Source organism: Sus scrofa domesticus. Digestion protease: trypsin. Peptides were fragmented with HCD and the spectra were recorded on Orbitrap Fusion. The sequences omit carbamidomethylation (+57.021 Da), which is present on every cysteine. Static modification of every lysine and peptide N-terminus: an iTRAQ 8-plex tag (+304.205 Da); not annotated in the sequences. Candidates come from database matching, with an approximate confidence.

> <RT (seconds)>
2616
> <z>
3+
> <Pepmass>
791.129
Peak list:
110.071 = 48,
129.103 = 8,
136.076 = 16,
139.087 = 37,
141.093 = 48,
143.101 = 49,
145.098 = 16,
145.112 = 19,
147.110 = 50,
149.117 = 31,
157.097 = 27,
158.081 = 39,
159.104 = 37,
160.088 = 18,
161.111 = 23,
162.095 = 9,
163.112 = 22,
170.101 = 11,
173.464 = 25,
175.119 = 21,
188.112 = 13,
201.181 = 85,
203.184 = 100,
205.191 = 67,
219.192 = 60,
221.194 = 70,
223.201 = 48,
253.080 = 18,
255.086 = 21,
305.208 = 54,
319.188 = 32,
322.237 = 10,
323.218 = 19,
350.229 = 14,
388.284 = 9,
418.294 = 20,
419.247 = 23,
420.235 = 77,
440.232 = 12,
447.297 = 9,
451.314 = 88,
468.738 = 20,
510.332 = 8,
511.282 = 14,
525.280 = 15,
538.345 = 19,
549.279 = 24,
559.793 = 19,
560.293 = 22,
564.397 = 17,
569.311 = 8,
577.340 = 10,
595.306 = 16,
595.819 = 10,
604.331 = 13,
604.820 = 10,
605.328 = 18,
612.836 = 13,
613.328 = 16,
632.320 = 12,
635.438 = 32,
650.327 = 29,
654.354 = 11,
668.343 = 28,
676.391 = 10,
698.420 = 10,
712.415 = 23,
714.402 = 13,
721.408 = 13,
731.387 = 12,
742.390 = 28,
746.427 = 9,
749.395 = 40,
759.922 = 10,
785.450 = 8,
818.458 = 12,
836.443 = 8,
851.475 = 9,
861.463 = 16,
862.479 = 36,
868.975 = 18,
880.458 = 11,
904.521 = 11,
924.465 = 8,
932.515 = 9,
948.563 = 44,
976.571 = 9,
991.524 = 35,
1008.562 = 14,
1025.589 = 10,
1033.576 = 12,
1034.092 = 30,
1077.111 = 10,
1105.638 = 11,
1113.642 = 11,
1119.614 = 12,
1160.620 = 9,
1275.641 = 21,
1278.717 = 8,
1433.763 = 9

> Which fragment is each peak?
y1: 451.314
y2: 564.397
y3: 635.438
y6: 948.563
y12 2+: 976.571
b1: 420.235
b2: 549.279
b3: 650.327
b4: 749.395
b5: 862.479
b6: 991.524
b7 2+: 712.415
b10 2+: 868.975
b3-H2O: 632.320
b4-H2O: 731.387
parent-NH3 3+: 785.450
int KPTD: 746.427

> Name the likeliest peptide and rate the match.
N[+0.9840]ETVIEKPTDALK
Posterior probability: 99%
Other contenders: none close

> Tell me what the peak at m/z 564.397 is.
The signal at m/z 564.397 corresponds to y2, namely the last 2 residues (LK), charge 1+.

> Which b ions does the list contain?
b1, b2, b3, b4, b5, b6, b7 and b10.

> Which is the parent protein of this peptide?
Titin (A0A480SN35), residues 10210 to 10222; number of other genes with the same peptide: 19.

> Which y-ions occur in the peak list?
y1, y2, y3, y6 and y12.